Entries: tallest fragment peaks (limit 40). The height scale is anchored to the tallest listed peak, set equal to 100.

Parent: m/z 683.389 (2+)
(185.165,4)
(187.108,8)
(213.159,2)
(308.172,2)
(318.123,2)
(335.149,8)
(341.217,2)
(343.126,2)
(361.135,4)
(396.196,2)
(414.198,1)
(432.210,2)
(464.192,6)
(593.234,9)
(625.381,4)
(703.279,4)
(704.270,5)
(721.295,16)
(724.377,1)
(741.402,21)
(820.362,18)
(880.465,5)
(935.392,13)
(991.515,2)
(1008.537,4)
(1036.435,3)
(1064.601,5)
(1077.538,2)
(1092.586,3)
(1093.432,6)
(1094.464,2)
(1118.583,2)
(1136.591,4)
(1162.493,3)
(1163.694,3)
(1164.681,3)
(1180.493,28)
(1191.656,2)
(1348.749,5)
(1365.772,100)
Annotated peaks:
* 185.17 = a2
* 213.16 = b2
* 341.22 = b3
* 625.38 = b5
* 724.38 = y7-NH3
* 741.40 = y7
* 880.47 = y8-NH3
* 1008.54 = y9-NH3
* 1092.59 = b10
* 1136.59 = y10-NH3
* 1191.66 = b11
* 1365.77 = p
Sequences that fit:
1. VLQQRPNANAVR: 90%
Chemical formula: C57H100N22O17
Bonds covered: 5 of 11
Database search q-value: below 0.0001
Measured neutral mass: 1364.763 Da
Residues the ladder does not order: V1-L2, Q4-R5, P6-A10

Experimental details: Biological source: Homo sapiens. The sample: strain: SupT1; material: Flag immunoprecipitate from cell lysate. Cleaved with trypsin. MS instrument: Q Exactive. Where isotope peaks gave a fragment's charge, it was converted to its singly charged m/z.